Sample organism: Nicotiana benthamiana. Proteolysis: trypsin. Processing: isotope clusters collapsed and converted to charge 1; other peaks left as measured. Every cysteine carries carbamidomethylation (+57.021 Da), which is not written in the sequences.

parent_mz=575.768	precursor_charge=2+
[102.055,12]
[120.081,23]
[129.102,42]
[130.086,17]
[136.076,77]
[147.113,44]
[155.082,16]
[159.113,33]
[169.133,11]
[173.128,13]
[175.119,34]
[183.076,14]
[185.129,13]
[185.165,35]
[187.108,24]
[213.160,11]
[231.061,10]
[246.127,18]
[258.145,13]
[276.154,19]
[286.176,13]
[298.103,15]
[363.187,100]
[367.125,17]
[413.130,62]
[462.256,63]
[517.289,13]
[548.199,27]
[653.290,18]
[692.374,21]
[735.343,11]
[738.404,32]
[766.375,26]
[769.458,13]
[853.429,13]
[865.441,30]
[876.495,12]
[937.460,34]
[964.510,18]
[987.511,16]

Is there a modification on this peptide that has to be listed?
Yes, the peptide is modified: cyclisation to pyroglutamate on the N-terminus.

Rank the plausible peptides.
[-17.0265]-QADDYLVSEK
Probability correct: 0.99
Other possibilities: nothing close

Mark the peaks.
102.055,imm E
129.102,y1-H2O
130.086,y1-NH3
136.076,imm Y
147.113,y1
155.082,a2
159.113,int(VS-CO)
183.076,b2
185.165,int(LV-CO)
187.108,int(VS)
213.160,int(LV)
231.061,int(DD)
258.145,y2-H2O
276.154,y2
298.103,b3
363.187,y3
413.130,b4
462.256,y4
738.404,y6
853.429,y7

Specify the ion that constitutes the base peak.
m/z 363.187 is identified as y3, representing the last 3 residues (SEK), charge 1+.